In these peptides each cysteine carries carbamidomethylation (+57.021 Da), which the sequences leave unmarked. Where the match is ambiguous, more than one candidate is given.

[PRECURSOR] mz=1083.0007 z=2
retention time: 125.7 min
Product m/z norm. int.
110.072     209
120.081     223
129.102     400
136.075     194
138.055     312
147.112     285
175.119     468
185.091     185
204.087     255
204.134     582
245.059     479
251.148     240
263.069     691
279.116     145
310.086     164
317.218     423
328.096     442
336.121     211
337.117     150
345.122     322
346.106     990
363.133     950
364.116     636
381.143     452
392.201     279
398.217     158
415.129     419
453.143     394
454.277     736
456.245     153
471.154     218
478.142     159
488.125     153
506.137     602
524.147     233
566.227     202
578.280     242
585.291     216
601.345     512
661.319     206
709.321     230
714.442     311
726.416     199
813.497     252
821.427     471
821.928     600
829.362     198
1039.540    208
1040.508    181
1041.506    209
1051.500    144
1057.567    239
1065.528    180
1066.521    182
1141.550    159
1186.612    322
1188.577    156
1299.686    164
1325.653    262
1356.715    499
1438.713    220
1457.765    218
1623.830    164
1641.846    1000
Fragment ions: 147.112 y1 +K; 204.134 y2 +G; 317.218 y3 +I; 454.277 y4 +H; 601.345 y5 +F; 813.497 y7 +VL; 1057.567 y9 +ED; 1186.612 y10 +E; 1299.686 y11 +L; 1356.715 y12 +G; 1457.765 y13 +T; 1641.846 y15 +PS; 821.427 y15++; 263.069 b2 +[Formyl]-SM[Oxidation]; 364.116 b3 +T; 524.147 b4 +C; 129.102 y1-H2O; 585.291 y10-NH3++; 1623.830 y15-H2O; 245.059 b2-H2O; 346.106 b3-H2O; 506.137 b4-H2O; 336.121 a3; 185.091 PS internal; 251.148 HI internal; 345.122 CPS internal; 398.217 LFH internal; 456.245 PSTGL internal; 110.072 immonium H; 120.081 immonium F; 821.928 y15++ iso1
Assignment: [Formyl]-SM[Oxidation]TCPSTGLEEDVLFHIGK
Reliability: probable, 90%
Other candidates: none
Mods: formylation on the N-terminus and oxidation on M2 | Elemental formula: C92H145N23O33S2 | Theoretical neutral mass: 2163.9817 Da | Precursor error: +2.4 ppm | Intensity explained: 59% | Cleavages seen: 14 of 18 | Protein match: 2-oxoglutarate dehydrogenase complex component E1 (Ogdh, Q60597) | Position in protein: 601-619 | Observed mass: 2163.987 Da

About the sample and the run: The origin of the sample is Mus musculus. Digestion enzyme: trypsin.